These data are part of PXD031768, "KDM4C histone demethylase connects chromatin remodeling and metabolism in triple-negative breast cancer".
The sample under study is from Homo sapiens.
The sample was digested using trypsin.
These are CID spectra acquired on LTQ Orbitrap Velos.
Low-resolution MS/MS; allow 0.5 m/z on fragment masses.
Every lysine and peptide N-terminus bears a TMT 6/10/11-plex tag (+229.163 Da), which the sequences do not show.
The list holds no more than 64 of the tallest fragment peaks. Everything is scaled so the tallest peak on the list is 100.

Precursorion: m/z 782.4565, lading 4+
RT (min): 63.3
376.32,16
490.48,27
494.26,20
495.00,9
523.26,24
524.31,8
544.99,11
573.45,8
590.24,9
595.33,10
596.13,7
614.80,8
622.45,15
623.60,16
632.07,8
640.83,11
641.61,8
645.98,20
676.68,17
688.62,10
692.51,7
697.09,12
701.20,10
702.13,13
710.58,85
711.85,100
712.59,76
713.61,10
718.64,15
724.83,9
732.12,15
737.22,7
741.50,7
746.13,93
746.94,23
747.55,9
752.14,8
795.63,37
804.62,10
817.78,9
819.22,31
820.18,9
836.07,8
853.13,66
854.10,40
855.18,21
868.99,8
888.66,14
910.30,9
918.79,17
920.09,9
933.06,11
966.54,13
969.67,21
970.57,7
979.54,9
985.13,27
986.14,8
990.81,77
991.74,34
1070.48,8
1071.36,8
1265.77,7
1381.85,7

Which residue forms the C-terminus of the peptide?
K, that is, lysine.

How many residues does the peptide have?
21 residues.

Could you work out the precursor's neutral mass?
3125.797 Da, the result of (m/z minus 1.00728) times 4.

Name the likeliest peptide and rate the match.
TLKGETTTEAVDAATAEKVFK (confidence 99%)

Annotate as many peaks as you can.
- 376.32: y1
- 490.48: y4^2+
- 494.26: b5^2+
- 523.26: y2
- 524.31: y2 M+1
- 544.99: b6^2+
- 595.33: b7^2+
- 622.45: y3
- 645.98: b8^2+
- 676.68: y8^2+
- 710.58: b9^2+
- 711.85: y9^2+
- 737.22: b10-H2O^2+
- 746.13: b10^2+
- 795.63: b11^2+
- 819.22: y11^2+
- 836.07: b18^3+
- 853.13: b12^2+
- 868.99: b19^3+
- 888.66: b13^2+
- 933.06: y20^3+
- 969.67: y14^2+ or b5-H2O
- 979.54: y4

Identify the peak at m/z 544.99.
m/z 544.99 is b6^2+: the first 6 residues (TLKGET), charge 2+.

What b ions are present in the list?
b5, b6, b7, b8, b9, b10, b11, b12, b13, b18 and b19.

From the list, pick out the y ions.
y1, y2, y3, y4, y8, y9, y11 and y20.

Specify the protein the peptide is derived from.
Immunoglobulin G-binding protein G (spg, P06654, Streptococcus sp.), residues 237 to 257.